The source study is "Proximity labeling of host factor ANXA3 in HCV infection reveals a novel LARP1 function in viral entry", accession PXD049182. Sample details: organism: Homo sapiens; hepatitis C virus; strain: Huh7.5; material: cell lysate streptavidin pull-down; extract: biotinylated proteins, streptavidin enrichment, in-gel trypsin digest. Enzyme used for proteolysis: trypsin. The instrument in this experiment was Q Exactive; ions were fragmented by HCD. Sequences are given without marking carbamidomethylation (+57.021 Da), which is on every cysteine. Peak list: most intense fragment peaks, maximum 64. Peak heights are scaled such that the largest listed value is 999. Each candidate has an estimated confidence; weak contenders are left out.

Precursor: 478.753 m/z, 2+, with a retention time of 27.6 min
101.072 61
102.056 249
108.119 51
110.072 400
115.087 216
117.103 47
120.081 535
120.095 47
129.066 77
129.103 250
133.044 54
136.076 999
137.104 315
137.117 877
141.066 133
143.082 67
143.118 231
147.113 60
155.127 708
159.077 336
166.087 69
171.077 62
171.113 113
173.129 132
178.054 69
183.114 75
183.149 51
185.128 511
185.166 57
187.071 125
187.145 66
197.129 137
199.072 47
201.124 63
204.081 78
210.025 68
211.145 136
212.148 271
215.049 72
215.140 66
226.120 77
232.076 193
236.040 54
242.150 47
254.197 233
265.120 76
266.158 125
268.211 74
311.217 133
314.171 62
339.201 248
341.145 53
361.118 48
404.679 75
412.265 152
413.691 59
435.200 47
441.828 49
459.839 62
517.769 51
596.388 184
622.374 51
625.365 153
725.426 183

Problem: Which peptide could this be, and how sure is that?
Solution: ACEAITVGK[Label:13C(6)15N(2)], high

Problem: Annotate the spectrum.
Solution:
y1-H2O 137.117
y1 155.127
y2 212.148
E immonium 102.056
b2 232.076
y6 596.388
y7 725.426
y4 412.265
y3 311.217
a2 204.081
C(cam) immonium 133.044
b3 361.118